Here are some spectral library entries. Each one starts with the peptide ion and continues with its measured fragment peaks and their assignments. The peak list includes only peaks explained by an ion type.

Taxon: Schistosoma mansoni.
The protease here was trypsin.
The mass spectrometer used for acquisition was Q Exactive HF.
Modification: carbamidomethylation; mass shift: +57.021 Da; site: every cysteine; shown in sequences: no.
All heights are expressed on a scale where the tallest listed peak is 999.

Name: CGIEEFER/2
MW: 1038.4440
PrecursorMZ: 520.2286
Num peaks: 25
84.045 32 immonium E-H2O
86.097 633 immonium L/I
102.055 41 immonium E
120.081 69 immonium F
133.043 197 a1
158.092 33 y1-NH3
175.118 223 y1
190.064 103 a2
200.049 32 b2-H2O
218.059 365 b2
249.123 18 internal EF-CO
259.092 21 internal EE
277.118 37 internal EF
303.148 96 a3
304.161 34 y2
331.142 190 b3
434.203 44 y3-NH3
451.229 247 y3
562.263 80 y4-H2O
580.271 384 y4
691.302 245 y5-H2O
709.314 999 y5
822.397 438 y6
861.414 18 y7-H2O
879.418 397 y7
Match confidence: confident, 99%

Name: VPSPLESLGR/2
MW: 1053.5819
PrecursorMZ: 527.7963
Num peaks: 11
84.045 296 immonium E-H2O
86.097 999 immonium L/I
102.055 223 immonium E
158.091 49 y1-NH3
169.133 75 a2
175.119 694 y1
197.128 143 b2
561.295 134 y5
674.382 115 y6
771.432 454 y7
858.465 392 y8
Match confidence: confident, 99%